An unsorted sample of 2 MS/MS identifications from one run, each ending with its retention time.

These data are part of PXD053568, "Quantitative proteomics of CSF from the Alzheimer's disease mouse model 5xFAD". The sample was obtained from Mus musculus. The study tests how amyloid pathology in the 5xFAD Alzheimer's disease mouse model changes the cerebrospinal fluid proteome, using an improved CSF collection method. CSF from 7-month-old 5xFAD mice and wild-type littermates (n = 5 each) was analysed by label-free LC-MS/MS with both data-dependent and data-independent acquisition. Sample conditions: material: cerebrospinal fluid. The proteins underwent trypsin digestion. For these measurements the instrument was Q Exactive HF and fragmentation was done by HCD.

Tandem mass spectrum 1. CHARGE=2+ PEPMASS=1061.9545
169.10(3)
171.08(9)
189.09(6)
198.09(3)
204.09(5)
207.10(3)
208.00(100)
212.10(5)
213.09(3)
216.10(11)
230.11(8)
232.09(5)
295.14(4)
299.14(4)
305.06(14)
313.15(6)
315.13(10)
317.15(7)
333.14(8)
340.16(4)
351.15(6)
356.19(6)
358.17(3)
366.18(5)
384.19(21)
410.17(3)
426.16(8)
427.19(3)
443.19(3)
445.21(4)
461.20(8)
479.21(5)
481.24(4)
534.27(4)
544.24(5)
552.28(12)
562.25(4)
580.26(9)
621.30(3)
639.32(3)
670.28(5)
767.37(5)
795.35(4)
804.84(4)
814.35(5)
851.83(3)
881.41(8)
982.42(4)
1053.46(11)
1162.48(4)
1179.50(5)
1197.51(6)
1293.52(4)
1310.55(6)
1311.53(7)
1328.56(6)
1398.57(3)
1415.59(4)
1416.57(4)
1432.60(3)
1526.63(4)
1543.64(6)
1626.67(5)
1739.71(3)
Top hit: APNTPASGANGDGSMSQTQSGST
Confidence: very strong
Matched peaks: b4 (384.19); b6 (552.28); b12 (1053.46); int(NT) (216.10); y6 (580.26); int(QT) (230.11); b10 (881.41); y4-H2O (333.14); y5-H2O (461.20); b15-NH3 (1311.53); int(SQT) (317.15); y2-H2O (189.09); b17 (1543.64); int(PNT) (313.15); b15-H2O (1310.55); b15 (1328.56); a4 (356.19); y4 (351.15); b14 (1197.51); y5 (479.21); int(SGS) (232.09); b4-H2O (366.18); b9 (767.37); b18-H2O (1626.67); int(PN) (212.10); b14-H2O (1179.50); y6-H2O (562.25); b6-H2O (534.27); b17-NH3 (1526.63); int(SQTQ) (445.21); b5 (481.24); int(PNT-H2O) (295.14); int(SQT-H2O) (299.14); y8 (795.35); int(QTQ-H2O) (340.16); b16 (1415.59); int(QTQ) (358.17); b7-H2O (621.30); b16-NH3 (1398.57); y19 (1739.71); y2 (207.10); int(NT-H2O) (198.09); b2 (169.10); b7 (639.32)
tR = 29.8 min

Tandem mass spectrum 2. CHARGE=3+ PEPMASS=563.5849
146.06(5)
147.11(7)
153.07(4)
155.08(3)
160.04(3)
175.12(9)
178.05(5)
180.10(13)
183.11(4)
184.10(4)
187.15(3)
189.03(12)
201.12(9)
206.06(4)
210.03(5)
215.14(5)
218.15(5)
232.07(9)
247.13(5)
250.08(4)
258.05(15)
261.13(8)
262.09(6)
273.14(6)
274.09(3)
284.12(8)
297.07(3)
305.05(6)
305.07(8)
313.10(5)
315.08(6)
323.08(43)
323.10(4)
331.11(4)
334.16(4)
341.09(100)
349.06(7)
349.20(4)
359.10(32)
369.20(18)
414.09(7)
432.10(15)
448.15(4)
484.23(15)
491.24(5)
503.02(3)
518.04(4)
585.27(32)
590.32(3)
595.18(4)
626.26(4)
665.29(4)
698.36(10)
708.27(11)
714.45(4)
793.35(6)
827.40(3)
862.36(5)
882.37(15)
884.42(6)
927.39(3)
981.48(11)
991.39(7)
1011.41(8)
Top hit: IM(ox)TC(cam)ADPGEITN(deam)GHR
Confidence: very strong
Matched peaks: y5 (585.27); y3 (369.20); y4 (484.23); y9 (981.48); b6 (708.27); y6 (698.36); y1 (175.12); b2 (261.13); int(ADP) (284.12); b9 (991.39); y8 (884.42); y9++ (491.24); int(TC(cam)AD) (448.15); y7 (827.40); b9-CH4SO (927.39)
tR = 36.2 min